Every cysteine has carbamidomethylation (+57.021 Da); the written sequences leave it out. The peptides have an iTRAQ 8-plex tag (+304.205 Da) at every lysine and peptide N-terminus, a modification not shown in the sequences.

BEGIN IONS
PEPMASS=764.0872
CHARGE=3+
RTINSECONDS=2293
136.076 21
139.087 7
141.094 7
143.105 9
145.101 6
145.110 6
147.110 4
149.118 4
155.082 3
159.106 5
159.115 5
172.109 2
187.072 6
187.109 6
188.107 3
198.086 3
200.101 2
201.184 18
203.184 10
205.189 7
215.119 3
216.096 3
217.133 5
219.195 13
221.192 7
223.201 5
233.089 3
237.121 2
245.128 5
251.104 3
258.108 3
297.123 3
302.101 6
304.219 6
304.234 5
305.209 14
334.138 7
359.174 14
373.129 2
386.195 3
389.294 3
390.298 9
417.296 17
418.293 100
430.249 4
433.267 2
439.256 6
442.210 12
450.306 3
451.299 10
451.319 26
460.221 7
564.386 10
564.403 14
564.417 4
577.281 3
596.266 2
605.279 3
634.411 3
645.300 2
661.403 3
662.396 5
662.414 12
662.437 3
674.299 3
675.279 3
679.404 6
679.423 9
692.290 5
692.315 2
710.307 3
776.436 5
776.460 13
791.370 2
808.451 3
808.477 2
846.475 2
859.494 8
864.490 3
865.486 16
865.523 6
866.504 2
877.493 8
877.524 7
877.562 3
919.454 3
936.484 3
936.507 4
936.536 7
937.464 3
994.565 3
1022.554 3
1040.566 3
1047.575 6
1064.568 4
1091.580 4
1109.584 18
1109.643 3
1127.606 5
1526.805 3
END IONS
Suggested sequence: LPFNTYSVQAGEDLK - secure, 99%
Molecular formula: C90[13C]14H164N24[15N]2O31
Error: -3.0 ppm
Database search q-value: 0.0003
Protein: Titin (TTN, A0ABI8A553)
Location: 26459-26473
Species: Felis catus
Neutral mass: 2289.240 Da
Order taken from the database: P2-F3
Peak assignments: 136.076 imm Y; 159.115 int. SV-CO; 172.109 int. QA-CO; 187.072 int. GE; 187.109 int. SV; 198.086 int. NT-H2O; 200.101 int. QA; 216.096 int. NT; 217.133 int. PF-CO; 245.128 int. PF; 251.104 int. YS; 258.108 int. AGE; 302.101 int. GED; 359.174 int. PFN; 390.298 a1; 418.293 b1; 451.319 y1; 460.221 int. PFNT; 564.403 y2; 634.411 a3; 662.396 y3-NH3; 662.414 b3; 679.423 y3; 776.460 b4; 808.477 y4; 859.494 b5-H2O; 865.486 y5; 877.524 b5; 936.536 y6; 1022.554 b6-H2O; 1040.566 b6; 1047.575 y7-NH3; 1064.568 y7; 1109.584 b7-H2O; 1127.606 b7

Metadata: Sample origin: Felis catus. The sample: time: 7 days post-infection. The sample was digested using trypsin. The instrument was TripleTOF 5600.